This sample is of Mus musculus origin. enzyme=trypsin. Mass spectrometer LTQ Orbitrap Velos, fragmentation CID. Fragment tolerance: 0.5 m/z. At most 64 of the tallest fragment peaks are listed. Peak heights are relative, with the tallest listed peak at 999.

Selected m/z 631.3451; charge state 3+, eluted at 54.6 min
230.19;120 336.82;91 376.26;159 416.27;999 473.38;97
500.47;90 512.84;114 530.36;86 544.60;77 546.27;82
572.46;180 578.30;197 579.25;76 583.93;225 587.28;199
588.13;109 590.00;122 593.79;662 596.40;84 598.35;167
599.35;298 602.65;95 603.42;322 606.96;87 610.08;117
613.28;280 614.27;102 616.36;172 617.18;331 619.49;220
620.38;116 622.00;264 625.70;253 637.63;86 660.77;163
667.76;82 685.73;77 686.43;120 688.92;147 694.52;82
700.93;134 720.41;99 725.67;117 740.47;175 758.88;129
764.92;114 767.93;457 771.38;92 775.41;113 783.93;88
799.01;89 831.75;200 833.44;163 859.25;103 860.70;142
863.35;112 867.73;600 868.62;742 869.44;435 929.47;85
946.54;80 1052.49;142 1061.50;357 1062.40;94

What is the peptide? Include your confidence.
[+229.1629]-NVENFLDAC[+125.0477]RK[+229.1629] [0.99]

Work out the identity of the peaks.
y4^2 416.27, b7 1061.50, b3 572.46, b5 833.44, y8^2 660.77, y1 376.26, b10^2 758.88, b4 686.43, y9^2 725.67, b7+i 1062.40, y6^2 530.36, y5 or b6 946.54, a3 544.60

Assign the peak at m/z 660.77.
Assignment for m/z 660.77: y8^2, i.e. the last 8 residues (NFLDACRK), charge 2+.

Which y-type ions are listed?
y1, y4, y6, y8 and y9.

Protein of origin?
DISP complex protein LRCH3 (Lrch3, Q8BVU0), residues 714 to 724.

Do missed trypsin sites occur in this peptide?
1 missed: after R10.